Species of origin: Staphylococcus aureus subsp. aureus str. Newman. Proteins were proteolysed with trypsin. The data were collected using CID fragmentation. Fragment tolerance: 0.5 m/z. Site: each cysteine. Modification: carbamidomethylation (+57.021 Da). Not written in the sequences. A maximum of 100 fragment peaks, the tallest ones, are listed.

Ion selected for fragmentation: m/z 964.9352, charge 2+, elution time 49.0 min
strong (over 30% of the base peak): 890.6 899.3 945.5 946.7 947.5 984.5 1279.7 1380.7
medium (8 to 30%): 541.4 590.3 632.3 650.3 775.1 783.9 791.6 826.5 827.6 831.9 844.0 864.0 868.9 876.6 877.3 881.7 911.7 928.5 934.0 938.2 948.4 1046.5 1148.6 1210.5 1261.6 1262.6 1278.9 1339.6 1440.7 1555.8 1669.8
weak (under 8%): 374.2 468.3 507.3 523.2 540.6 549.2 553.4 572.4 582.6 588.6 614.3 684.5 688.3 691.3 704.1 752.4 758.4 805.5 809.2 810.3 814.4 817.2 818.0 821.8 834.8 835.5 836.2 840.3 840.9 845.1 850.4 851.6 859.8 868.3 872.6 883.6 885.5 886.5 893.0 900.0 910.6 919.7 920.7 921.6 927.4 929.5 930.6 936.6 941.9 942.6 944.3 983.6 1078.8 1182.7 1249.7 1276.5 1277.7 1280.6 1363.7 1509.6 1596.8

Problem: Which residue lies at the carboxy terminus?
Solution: Leucine or isoleucine, L/I.

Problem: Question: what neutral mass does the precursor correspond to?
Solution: 1927.856 Da, i.e. (m/z − 1.00728) × 2.

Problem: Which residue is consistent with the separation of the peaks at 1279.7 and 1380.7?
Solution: The gap equals 101.0 and corresponds to threonine (T), which has a residue mass of 101.0.

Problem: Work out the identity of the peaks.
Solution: y3 +NQL (374.2), y5 +TD (590.3), y8 +PEE (945.5), y9 +T (1046.5), y11 +PK[Label:13C(6)15N(2)] (1279.7), y12 +T (1380.7), y14 +SE (1596.8), b5 (549.2), b6 +T (650.3), b9 +PK[Label:13C(6)15N(2)]T (984.5), b10^2+ +P (541.4), b11 +E (1210.5), b12 +E (1339.6), b13 +T (1440.7), b14 +D (1555.8), b15 +N (1669.8), b16^2+ +Q (899.3), y5-H2O (572.4), y8-H2O (927.4), y8-NH3 (928.5), y11-H2O (1261.6), y11-NH3 (1262.6), y12-NH3 (1363.7), b6-H2O (632.3), b16-H2O^2+ (890.6), y11 M+1 (1280.6)

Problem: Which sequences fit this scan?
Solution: ACTSETPK[Label:13C(6)15N(2)]TPEETDNQL, 0.99

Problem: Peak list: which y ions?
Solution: y3, y5, y8, y9, y11, y12 and y14.